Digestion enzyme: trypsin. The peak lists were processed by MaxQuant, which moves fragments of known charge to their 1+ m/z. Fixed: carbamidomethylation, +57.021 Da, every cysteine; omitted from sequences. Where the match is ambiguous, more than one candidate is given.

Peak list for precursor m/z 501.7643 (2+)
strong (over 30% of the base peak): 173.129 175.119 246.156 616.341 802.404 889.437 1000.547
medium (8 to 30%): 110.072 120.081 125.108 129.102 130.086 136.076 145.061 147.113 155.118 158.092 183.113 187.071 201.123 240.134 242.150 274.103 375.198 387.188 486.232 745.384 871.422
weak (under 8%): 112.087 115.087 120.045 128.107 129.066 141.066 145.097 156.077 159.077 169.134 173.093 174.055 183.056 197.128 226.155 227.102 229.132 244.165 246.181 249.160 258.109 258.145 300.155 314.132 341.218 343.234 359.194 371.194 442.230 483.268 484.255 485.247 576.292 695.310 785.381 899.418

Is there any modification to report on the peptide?
No, there is none to report.

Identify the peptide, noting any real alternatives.
LSGELQEAR [99%]

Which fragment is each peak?
889.437 [y8], 802.404 [y7], 173.129 [a2], 616.341 [y5], 175.119 [y1], 246.156 [y2], 201.123 [b2], 274.103 [internal SGE], 375.198 [y3], 240.134 [b3-H2O], 183.113 [b2-H2O], 187.071 [internal GE], 871.422 [y8-H2O], 158.092 [y1-NH3], 745.384 [y6], 145.061 [internal SG], 387.188 [b4], 486.232 [y4-NH3], 242.150 [internal LQ], 442.230 [internal LQEA], 159.077 [internal GE-CO], 300.155 [internal GEL], 258.145 [b3], 359.194 [a4], 258.109 [internal QE], 785.381 [y7-NH3], 229.132 [y2-NH3], 485.247 [y4-H2O], 371.194 [internal ELQ], 112.087 [immonium R-NH3]

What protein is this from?
Nuclear cap-binding protein subunit 1 (LOC118273997, A0A9R0ENQ1, Spodoptera frugiperda), residues 660 to 668.

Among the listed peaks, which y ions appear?
y1, y2, y3, y5, y6, y7 and y8.

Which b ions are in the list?
b2, b3 and b4.

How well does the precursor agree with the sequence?
Compared with the calculated m/z (501.7644), the error amounts to -0.1 ppm.